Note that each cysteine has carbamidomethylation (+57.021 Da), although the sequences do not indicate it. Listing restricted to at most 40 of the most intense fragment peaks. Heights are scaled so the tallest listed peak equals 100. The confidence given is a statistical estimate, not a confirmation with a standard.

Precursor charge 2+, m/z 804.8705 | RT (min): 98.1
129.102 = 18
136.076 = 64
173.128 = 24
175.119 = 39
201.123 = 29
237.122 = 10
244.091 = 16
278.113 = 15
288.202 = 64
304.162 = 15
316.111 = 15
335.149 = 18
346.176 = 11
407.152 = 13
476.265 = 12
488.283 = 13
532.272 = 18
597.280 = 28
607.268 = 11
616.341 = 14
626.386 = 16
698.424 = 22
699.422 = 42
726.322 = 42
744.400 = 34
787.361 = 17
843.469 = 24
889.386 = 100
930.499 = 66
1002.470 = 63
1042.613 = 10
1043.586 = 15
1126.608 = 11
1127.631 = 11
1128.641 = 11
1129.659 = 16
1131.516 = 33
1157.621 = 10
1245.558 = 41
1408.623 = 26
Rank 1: VTYNELYEYVCR
Certainty: 0.99
Modifications: only the fixed ones; Theoretical neutral mass: 1607.7290 Da; Error: -1.6 ppm; Matched intensity: 54%; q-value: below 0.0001; Residues the ladder does not order: V1-T2, Y9-V10
Assigned peaks:
y6 889.386
imm(Y) 136.076
y7 1002.470
y5 726.322
y9 1245.558
y1 175.119
y8 1131.516
b2 201.123
y4 597.280
y10 1408.623
a2 173.128
y2 335.149
internal-NE 244.091
internal-YN 278.113
internal-YNE 407.152
b3-H2O 346.176
b5 607.268
Probably co-isolated: KLDGLVQSGLDQNLSVQQAIER, charge 3, m/z 804.43; its peaks: y2 304.162, y4 488.283, y5 616.341, b6 626.386, y6 744.400, y7 843.469, y8 930.499, y9 1043.586, b11 1126.608, y10 1157.621

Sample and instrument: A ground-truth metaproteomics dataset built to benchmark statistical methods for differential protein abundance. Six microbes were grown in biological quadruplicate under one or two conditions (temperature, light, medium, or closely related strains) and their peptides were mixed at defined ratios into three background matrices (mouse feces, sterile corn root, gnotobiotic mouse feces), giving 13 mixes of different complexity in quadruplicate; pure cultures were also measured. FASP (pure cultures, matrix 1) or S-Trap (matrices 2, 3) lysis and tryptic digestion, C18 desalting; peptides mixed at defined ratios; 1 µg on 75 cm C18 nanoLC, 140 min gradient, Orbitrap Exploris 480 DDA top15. Digestion was done with trypsin. Spectra were acquired by HCD fragmentation; the instrument was Orbitrap Exploris 480.